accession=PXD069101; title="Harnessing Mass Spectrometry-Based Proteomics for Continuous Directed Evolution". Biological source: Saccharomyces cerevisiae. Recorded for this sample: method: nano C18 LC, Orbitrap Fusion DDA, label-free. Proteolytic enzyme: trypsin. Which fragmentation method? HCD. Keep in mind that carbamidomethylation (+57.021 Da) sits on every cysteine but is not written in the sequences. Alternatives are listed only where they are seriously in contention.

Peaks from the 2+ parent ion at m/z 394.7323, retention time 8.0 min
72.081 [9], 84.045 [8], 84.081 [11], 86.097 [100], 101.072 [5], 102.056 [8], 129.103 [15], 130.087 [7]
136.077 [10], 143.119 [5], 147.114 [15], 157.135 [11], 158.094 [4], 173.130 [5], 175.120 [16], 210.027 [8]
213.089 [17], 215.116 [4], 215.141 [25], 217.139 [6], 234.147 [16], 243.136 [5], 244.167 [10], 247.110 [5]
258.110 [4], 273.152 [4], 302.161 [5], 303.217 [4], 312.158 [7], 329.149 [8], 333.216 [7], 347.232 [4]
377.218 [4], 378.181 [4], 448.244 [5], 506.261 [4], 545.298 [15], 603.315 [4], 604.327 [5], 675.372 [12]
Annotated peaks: 147.114 [y1], 234.147 [y2], 347.232 [y3], 675.372 [y6], 129.103 [y1-H2O], 130.087 [y1-NH3], 157.135 [a2], 258.110 [EQ internal], 329.149 [AEQ internal], 84.045 [imm(E-H2O)], 84.081 [imm(K-NH3)], 86.097 [imm(L/I)], 101.072 [imm(Q)], 102.056 [imm(E)]
First choice: LAEQISK
Probability: 50%
Alternatives: IAEQISK (prob. 50%)
I/L variants: identical fragment masses.
Observed mass: 787.450 Da